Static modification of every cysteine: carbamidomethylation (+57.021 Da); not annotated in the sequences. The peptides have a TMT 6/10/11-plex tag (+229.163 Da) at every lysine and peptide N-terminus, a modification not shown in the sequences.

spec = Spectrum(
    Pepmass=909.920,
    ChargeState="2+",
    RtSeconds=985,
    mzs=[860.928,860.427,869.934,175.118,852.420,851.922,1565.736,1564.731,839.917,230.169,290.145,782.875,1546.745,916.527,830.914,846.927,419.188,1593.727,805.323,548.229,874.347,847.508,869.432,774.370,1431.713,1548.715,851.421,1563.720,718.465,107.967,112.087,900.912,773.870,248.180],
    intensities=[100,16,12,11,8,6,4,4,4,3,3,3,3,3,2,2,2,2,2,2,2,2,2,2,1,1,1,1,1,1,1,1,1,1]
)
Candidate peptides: {"MKES[Phospho]QEEEDR": 0.99}
Modified residues: phosphorylation on S4; Matched intensity: 66%; Neutral mass: 1817.825 Da
Annotation: 860.928 [parent-H3PO4(2+)] | 175.118 [y1] | 230.169 [intact tag] | 290.145 [y2] | 1546.745 [b9-H3PO4] | 916.527 [b4-H3PO4] | 419.188 [y3] | 805.323 [y6] | 548.229 [y4] | 874.347 [y7-H3PO4] | 847.508 [b3] | 774.370 [b9-H3PO4(2+) M+1] | 1431.713 [b8-H3PO4] | 718.465 [b2] | 112.087 [immonium R-NH3] | 900.912 [parent-H2O(2+)] | 773.870 [b9-H3PO4(2+)]

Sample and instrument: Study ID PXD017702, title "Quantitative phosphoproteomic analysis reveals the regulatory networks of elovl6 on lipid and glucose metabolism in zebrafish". This one is from Danio rerio. The proteins were cleaved with trypsin. These are HCD spectra acquired on Q Exactive Plus.